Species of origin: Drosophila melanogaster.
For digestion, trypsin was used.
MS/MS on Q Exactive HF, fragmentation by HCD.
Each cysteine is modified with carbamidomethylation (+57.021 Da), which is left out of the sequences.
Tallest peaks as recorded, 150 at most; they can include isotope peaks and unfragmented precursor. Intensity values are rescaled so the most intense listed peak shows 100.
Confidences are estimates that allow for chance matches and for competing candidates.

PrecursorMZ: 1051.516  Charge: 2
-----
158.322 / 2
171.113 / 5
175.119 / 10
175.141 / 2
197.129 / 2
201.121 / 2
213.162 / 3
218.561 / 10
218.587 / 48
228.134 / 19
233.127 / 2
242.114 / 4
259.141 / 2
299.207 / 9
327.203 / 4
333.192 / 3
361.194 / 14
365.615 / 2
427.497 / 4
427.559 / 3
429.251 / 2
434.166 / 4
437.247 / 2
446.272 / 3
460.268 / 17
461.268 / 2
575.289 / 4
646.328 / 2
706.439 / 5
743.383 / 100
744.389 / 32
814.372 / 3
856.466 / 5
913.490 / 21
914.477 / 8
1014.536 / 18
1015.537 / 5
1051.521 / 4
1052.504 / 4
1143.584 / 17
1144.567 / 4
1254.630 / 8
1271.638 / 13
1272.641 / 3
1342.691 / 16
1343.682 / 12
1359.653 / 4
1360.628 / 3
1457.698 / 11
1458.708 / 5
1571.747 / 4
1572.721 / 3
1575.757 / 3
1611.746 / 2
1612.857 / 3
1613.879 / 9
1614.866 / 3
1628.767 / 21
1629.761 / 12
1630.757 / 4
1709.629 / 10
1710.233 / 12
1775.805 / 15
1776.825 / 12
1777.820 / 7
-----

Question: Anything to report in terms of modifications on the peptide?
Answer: No, there is none to report.

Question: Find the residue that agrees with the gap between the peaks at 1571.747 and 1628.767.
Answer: They sit 57.020 apart, and that matches glycine (G) (residue mass 57.021).

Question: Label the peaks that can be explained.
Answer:
ion	m/z
y1 +R	175.119
y2 +W	361.194
y3 +V	460.268
y4 +D	575.289
y5 +A	646.328
y6 +P	743.383
y7 +I	856.466
y8 +G	913.490
y9 +T	1014.536
y10 +E	1143.584
y11 +Q	1271.638
y13 +DA	1457.698
y14 +N	1571.747
y15 +G	1628.767
b2 +GI	171.113
b3 +G	228.134
b4 +V	327.203
b14	1359.653
y15-17	1611.746
b9-17	814.372
a4	299.207
parent^2	1051.521
int FGND	434.166
y3 isotope	461.268
y6 isotope	744.389
y9 isotope	1015.537
y11 isotope	1272.641
y13 isotope	1458.708
y15 isotope	1629.761
y15 2nd isotope	1630.757

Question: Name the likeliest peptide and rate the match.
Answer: GIGVFGNDAQETGIPADVWR
Certainty: 99%